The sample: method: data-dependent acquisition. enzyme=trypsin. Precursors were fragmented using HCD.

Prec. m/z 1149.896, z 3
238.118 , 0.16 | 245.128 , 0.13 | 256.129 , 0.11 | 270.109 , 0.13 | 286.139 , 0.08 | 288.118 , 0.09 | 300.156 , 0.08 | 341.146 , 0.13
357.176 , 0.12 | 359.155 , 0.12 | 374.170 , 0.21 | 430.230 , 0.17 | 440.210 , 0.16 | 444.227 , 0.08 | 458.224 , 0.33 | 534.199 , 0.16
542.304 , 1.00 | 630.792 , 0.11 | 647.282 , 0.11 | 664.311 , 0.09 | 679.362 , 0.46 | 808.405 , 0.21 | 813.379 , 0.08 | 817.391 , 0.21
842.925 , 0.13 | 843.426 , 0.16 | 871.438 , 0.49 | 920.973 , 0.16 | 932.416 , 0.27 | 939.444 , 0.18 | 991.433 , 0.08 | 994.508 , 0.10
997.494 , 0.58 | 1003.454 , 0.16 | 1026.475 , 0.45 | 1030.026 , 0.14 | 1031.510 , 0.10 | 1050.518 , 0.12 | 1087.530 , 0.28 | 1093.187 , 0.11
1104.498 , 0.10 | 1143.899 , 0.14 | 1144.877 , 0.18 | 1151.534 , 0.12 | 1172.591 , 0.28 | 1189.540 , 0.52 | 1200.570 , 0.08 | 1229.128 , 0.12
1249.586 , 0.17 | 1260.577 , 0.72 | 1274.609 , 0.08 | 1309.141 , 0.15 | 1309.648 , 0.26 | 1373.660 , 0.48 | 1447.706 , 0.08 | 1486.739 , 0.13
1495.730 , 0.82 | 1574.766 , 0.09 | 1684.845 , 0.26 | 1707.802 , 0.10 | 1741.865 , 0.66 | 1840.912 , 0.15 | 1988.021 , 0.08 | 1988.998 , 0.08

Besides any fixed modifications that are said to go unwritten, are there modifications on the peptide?
Yes. The peptide carries the following: carbamidomethylation on C9 and acetylation on K11.

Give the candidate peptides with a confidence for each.
* AVEGTPFEC[+57.0215]LK[+42.0106]DAFVGPTLIAYSMEHPGAAAR | 90%

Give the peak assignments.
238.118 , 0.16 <internal GTP-18> | 245.128 , 0.13 <internal PF> | 256.129 , 0.11 <internal GTP> | 270.109 , 0.13 <internal EGT-18> | 286.139 , 0.08 <internal K[+42.0106]D> | 288.118 , 0.09 <internal EGT> | 300.156 , 0.08 <b(3)> | 341.146 , 0.13 <unassigned>
357.176 , 0.12 <b(4)> | 359.155 , 0.12 <unassigned> | 374.170 , 0.21 <internal PFE> | 430.230 , 0.17 <a(5)> | 440.210 , 0.16 <b(5)-18> | 444.227 , 0.08 <internal C[+57.0215]LK[+42.0106]> | 458.224 , 0.33 <b(5)> | 534.199 , 0.16 <internal PFEC[+57.0215]>
542.304 , 1.00 <y(6)> | 630.792 , 0.11 <y(12)^2> | 647.282 , 0.11 <internal PFEC[+57.0215]L> | 664.311 , 0.09 <unassigned> | 679.362 , 0.46 <y(7)> | 808.405 , 0.21 <y(8)> | 813.379 , 0.08 <b(8)-18> | 817.391 , 0.21 <internal PFEC[+57.0215]LK[+42.0106]>
842.925 , 0.13 <y(16)^2> | 843.426 , 0.16 <y(16)^2 iso1> | 871.438 , 0.49 <y(17)^2> | 920.973 , 0.16 <y(18)^2> | 932.416 , 0.27 <unassigned> | 939.444 , 0.18 <y(9)> | 991.433 , 0.08 <unassigned> | 994.508 , 0.10 <y(19)^2>
997.494 , 0.58 <unassigned> | 1003.454 , 0.16 <unassigned> | 1026.475 , 0.45 <y(10)> | 1030.026 , 0.14 <y(20)^2> | 1031.510 , 0.10 <unassigned> | 1050.518 , 0.12 <unassigned> | 1087.530 , 0.28 <y(21)^2> | 1093.187 , 0.11 <y(30)^3>
1104.498 , 0.10 <b(10)> | 1143.899 , 0.14 <prec-18^3> | 1144.877 , 0.18 <unassigned> | 1151.534 , 0.12 <unassigned> | 1172.591 , 0.28 <y(22)^2> | 1189.540 , 0.52 <y(11)> | 1200.570 , 0.08 <unassigned> | 1229.128 , 0.12 <y(23)^2>
1249.586 , 0.17 <unassigned> | 1260.577 , 0.72 <y(12)> | 1274.609 , 0.08 <b(11)> | 1309.141 , 0.15 <y(24)^2> | 1309.648 , 0.26 <y(24)^2 iso1> | 1373.660 , 0.48 <y(13)> | 1447.706 , 0.08 <unassigned> | 1486.739 , 0.13 <y(14)>
1495.730 , 0.82 <y(27)^2> | 1574.766 , 0.09 <y(29)^2> | 1684.845 , 0.26 <y(16)> | 1707.802 , 0.10 <unassigned> | 1741.865 , 0.66 <y(17)> | 1840.912 , 0.15 <unassigned> | 1988.021 , 0.08 <y(19)> | 1988.998 , 0.08 <unassigned>